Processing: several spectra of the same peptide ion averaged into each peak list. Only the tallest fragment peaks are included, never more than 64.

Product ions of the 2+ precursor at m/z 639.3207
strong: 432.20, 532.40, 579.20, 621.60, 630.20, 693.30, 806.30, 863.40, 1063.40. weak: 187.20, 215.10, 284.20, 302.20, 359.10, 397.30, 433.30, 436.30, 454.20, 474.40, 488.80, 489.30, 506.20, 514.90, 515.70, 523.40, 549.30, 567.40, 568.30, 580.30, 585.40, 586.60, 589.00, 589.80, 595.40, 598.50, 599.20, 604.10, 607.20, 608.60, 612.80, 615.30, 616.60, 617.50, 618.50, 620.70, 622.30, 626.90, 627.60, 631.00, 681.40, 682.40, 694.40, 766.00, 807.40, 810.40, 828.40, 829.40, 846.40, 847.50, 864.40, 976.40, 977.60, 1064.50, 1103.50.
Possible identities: {"TLSLGINM(+15.99)PC(+57.02)R": "99%"}
Molecular formula: C52H92N16O17S2
Explained intensity: 76%
Bond coverage: 9 of 10
Organism: Schizosaccharomyces pombe
Order not fixed by the main ion series: P9-C10
Fragment ions:
ion	m/z
a2	187.20
b2	215.10
b3-H2O	284.20
b3	302.20
b4-H2O	397.30
y3	432.20
y3 M+1	433.30
b5-H2O	454.20
y8^2	488.80
y9-H2O^2	523.40
y9^2	532.40
b6-H2O	567.40
b6-H2O M+1	568.30
y4	579.20
y4 M+1	580.30
b6	585.40
y10^2	589.00
parent-H2O^2	630.20
b7-H2O	681.40
b7-NH3	682.40
y5	693.30
y5 M+1	694.40
y6	806.30
y6 M+1	807.40
b8-H2O	828.40
b8	846.40
b8 M+1	847.50
y7	863.40
y7 M+1	864.40
y8	976.40
y8 M+1	977.60
y9	1063.40
y9 M+1	1064.50
b10	1103.50

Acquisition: The sample was sourced from Schizosaccharomyces pombe. For these spectra the fragmentation method was CID. Fragments were measured at unit resolution, so match them within 0.5 m/z.